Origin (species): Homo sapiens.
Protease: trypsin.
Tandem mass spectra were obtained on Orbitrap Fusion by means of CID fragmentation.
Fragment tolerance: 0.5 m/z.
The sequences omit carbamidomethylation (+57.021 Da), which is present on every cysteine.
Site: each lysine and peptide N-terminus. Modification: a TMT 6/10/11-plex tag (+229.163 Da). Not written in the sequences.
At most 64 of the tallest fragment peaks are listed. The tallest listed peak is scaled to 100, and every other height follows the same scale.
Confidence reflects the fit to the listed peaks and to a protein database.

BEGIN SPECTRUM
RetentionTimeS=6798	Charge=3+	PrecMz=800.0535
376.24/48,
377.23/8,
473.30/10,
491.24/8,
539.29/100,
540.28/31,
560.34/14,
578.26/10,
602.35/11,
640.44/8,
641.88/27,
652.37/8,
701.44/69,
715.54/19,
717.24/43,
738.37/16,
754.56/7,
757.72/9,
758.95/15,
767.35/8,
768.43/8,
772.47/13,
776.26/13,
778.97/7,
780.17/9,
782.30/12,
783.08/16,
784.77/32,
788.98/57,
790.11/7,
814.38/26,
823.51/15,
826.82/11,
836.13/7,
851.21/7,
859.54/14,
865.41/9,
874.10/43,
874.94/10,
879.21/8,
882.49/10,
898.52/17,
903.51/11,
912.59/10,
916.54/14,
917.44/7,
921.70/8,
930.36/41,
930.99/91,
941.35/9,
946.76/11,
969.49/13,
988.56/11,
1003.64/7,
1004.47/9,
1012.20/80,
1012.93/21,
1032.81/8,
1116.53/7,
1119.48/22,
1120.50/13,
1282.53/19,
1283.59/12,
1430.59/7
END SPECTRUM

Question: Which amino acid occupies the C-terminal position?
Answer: Residue: lysine (K).

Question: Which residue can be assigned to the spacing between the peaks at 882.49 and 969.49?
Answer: Peak-to-peak difference 87.00; matches serine (S), residue mass 87.03.

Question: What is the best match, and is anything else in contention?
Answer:
  MVQCNEGAYFSDDIYK, 0.99

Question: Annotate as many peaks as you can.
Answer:
y1 376.24
y1 M+1 377.23
y2 539.29
y2 M+1 540.28
b8++ or a3 560.34
y8++ 640.44
b9++ 641.88
y3 652.37
b10++ 715.54
b11++ 758.95
y4 767.35
b13++ 874.10
y5 882.49
b14++ 930.36
y6 969.49
b15++ 1012.20
y7 1116.53
b8 1119.48
b8 M+1 1120.50
b9 1282.53
b9 M+1 1283.59

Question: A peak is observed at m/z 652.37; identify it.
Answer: At m/z 652.37: y3, corresponding to the last 3 residues (IYK), charge 1+.